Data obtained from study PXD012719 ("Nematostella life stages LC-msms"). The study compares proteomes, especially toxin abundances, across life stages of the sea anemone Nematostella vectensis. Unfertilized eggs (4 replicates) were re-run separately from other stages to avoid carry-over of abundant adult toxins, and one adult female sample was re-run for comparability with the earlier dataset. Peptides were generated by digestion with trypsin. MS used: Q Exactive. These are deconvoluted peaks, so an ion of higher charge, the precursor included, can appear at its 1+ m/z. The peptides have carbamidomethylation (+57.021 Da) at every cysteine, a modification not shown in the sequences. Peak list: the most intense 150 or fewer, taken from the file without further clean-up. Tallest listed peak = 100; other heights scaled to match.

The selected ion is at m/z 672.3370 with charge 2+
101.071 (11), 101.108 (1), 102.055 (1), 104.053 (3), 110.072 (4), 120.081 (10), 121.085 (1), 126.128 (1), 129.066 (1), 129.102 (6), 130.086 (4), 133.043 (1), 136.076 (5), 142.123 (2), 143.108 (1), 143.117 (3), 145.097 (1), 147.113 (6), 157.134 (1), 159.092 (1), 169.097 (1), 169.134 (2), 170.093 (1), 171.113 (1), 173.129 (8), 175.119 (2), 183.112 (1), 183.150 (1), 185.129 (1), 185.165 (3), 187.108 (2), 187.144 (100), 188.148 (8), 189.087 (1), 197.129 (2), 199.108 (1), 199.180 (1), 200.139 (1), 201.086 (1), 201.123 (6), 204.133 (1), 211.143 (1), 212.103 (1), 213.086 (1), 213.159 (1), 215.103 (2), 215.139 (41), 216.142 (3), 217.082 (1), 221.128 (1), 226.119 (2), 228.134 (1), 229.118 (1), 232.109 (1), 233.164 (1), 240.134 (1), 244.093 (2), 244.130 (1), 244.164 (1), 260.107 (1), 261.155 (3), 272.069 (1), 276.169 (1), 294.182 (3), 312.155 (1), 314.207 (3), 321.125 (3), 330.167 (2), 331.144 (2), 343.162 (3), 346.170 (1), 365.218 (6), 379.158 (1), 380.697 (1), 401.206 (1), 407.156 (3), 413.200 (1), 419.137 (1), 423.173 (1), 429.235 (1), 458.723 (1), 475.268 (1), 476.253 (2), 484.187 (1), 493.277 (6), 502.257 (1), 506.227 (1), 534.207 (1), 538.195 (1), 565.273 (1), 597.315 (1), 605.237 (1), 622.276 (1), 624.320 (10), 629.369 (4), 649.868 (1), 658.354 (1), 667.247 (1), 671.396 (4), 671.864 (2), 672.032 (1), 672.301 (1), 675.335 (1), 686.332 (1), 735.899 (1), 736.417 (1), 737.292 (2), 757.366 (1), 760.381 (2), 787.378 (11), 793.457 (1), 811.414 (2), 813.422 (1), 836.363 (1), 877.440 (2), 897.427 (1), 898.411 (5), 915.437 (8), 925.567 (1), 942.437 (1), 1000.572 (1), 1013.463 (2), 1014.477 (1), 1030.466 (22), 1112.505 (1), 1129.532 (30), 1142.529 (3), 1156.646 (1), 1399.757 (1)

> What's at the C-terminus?
Lysine, written K.

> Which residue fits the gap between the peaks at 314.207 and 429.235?
The peaks are 115.028 apart, matching aspartate (D) with residue mass 115.027.

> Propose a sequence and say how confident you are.
TIVDQYMQAFK
Chance of being right: 99%

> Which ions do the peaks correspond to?
imm(Q) = 101.071, imm(K) = 101.108, imm(M) = 104.053, imm(F) = 120.081, imm(F) 13C = 121.085, y1-H2O = 129.102, y1-NH3 = 130.086, imm(Y) = 136.076, y1 = 147.113, int. IV-CO = 185.165, int. VD-CO = 187.108, a2 = 187.144, a2 13C = 188.148, b2-H2O = 197.129, int. IV = 213.159, int. VD = 215.103, b2 = 215.139, b2 13C = 216.142, int. DQ = 244.093, int. MQ = 260.107, y2-H2O = 276.169, y2 = 294.182, b3 = 314.207, int. MQA = 331.144, int. VDQ = 343.162, y3 = 365.218, int. DQY = 407.156, int. QYM = 423.173, b4 = 429.235, y4-H2O = 475.268, y4-NH3 = 476.253, y4 = 493.277, int. VDQY = 506.227, int. DQYM = 538.195, y9^2 = 565.273, y5 = 624.320, y6 = 787.378, y7-NH3 = 898.411, y7 = 915.437, y8 = 1030.466, y9-NH3 = 1112.505, y9 = 1129.532

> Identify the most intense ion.
m/z 187.144 = a2; the first 2 residues (TI), charge 1+, minus CO.

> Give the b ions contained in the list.
b2, b3 and b4.